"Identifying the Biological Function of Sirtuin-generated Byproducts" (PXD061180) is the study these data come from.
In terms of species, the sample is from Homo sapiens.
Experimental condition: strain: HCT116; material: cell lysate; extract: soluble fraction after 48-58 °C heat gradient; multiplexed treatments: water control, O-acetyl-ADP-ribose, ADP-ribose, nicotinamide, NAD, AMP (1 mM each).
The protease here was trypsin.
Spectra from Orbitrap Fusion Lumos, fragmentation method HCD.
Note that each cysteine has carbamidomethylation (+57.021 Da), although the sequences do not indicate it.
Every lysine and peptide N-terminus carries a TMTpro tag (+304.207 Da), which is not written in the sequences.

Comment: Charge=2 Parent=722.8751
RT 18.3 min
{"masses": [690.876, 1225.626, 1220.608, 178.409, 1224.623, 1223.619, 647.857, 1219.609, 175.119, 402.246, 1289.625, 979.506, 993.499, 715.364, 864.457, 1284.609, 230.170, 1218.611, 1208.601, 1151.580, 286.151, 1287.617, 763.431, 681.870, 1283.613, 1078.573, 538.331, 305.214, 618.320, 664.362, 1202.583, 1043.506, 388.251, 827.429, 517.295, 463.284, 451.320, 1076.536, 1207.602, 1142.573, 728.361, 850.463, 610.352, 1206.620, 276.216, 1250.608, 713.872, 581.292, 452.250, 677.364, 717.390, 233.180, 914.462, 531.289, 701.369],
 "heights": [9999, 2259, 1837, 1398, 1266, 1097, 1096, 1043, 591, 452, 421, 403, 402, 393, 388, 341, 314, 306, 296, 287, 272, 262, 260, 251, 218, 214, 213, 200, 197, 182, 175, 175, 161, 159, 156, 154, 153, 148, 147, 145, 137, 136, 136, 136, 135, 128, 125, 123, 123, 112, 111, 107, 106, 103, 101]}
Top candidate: M(+15.99)EFVSEVQR
Chance of being right: 90%
Error: +0.3 ppm | Explained intensity: 50% | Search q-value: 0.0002 | Protein match: Small ribosomal subunit protein mS26 (MRPS26, Q9BYN8) | Measured neutral mass: 1443.736 Da | Residues the ladder does not order: none
Assignments: 175.119 is y1; 286.151 is y2-NH3; 305.214 is whole tag; 402.246 is y3; 452.250 is b1; 517.295 is b2-CH4SO; 531.289 is y4; 581.292 is b2; 618.320 is y5; 664.362 is b3-CH4SO; 690.876 is precursor-CH4SO^2; 713.872 is precursor-H2O^2; 717.390 is y6; 728.361 is b3; 763.431 is b4-CH4SO; 827.429 is b4; 850.463 is b5-CH4SO; 864.457 is y7; 914.462 is b5; 979.506 is b6-CH4SO; 993.499 is y8; 1043.506 is b6; 1078.573 is b7-CH4SO; 1142.573 is b7